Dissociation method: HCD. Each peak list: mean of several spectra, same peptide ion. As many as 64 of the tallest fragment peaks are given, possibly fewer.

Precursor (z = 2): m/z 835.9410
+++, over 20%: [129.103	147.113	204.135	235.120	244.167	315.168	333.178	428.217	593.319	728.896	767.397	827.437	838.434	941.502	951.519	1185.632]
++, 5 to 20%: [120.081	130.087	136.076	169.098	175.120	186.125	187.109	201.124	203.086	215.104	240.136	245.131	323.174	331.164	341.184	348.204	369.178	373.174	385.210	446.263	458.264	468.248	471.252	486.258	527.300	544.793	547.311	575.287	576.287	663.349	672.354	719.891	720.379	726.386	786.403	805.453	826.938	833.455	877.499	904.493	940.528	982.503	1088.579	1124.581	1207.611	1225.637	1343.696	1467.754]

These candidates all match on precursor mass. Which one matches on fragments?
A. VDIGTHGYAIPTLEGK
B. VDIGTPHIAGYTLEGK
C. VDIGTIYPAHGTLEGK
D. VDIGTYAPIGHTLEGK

(B)
How many b and y ions match? 17 for A, 24 for B, 17 for C and 19 for D.

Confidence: 99%
Fragment ions: {"147.113": "y1", "204.135": "y2", "333.178": "y3", "446.263": "y4", "547.311": "y5", "767.397": "y7", "838.434": "y8", "951.519": "y9", "1088.579": "y10", "544.793": "y10^2", "1185.632": "y11", "593.319": "y11^2", "1343.696": "y13", "672.354": "y13^2", "728.896": "y14^2", "786.403": "y15^2", "215.104": "b2", "385.210": "b4", "486.258": "b5", "833.455": "b8", "904.493": "b9", "1124.581": "b11", "1225.637": "b12", "1467.754": "b14", "129.103": "y1-H2O", "130.087": "y1-NH3", "186.125": "y2-H2O", "315.168": "y3-H2O", "663.349": "y13-H2O^2", "719.891": "y14-H2O^2", "468.248": "b5-H2O", "1207.611": "b12-H2O", "187.109": "a2", "458.264": "a5", "805.453": "a8", "826.938": "p-H2O^2", "827.437": "p-NH3^2", "235.120": "internal PH", "348.204": "internal PHI", "136.076": "imm. Y"}